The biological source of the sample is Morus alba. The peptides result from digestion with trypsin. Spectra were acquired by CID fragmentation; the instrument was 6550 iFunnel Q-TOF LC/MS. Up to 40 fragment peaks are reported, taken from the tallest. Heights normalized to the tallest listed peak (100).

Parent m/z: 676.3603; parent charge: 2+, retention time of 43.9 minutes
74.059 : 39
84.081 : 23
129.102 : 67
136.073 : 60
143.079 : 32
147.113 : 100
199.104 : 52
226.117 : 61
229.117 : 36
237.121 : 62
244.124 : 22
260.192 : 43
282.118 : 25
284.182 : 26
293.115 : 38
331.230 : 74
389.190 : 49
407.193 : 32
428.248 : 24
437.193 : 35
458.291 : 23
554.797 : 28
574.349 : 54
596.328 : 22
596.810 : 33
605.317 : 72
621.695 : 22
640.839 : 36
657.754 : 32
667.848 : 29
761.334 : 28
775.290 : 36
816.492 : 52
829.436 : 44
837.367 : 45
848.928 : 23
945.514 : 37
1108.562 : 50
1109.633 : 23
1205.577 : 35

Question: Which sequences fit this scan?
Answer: AATYEEIKDAIK
Match confidence: 99%

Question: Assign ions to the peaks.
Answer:
m/z 147.113: y1
m/z 260.192: y2
m/z 331.230: y3
m/z 574.349: y5
m/z 816.492: y7
m/z 945.514: y8
m/z 1108.562: y9
m/z 554.797: y9++
m/z 605.317: y10++
m/z 640.839: y11++
m/z 143.079: b2
m/z 244.124: b3
m/z 407.193: b4
m/z 1205.577: b11
m/z 129.102: y1-H2O
m/z 428.248: y4-H2O
m/z 596.328: y10-H2O++
m/z 596.810: y10-NH3++
m/z 226.117: b3-H2O
m/z 389.190: b4-H2O
m/z 667.848: precursor-NH3++
m/z 74.059: imm T
m/z 84.081: imm K-NH3
m/z 136.073: imm Y

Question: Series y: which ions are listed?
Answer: y1, y2, y3, y5, y7, y8, y9, y10 and y11.

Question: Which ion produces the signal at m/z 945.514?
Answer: For m/z 945.514, the assignment is y8: the last 8 residues (EEIKDAIK), charge 1+.

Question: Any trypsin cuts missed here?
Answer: 1 found, after K8.

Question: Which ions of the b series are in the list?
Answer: b2, b3, b4 and b11.